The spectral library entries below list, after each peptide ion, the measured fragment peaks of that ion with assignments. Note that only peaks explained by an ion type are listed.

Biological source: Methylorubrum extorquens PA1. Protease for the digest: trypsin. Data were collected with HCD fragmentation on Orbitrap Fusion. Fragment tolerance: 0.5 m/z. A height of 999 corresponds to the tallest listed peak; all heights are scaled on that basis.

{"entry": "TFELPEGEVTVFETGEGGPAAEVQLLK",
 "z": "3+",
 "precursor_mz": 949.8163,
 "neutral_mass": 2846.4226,
 "peak_mz": [120.13, 147.11, 221.08, 249.05, 373.23, 378.15, 485.29, 491.28, 729.54, 800.59, 873.34, 912.38, 923.71, 940.63, 968.61, 1025.69, 1082.62],
 "int": [254, 327, 363, 753, 414, 999, 268, 410, 380, 268, 485, 381, 669, 418, 450, 239, 386],
 "ann": ["imm. F", "y1", "a2", "b2", "y3", "b3", "y9 2+", "b4", "y6", "y7", "y17 2+", "b17 2+", "y18 2+", "b18 2+", "y9", "y10", "y11"]}
How sure: 99%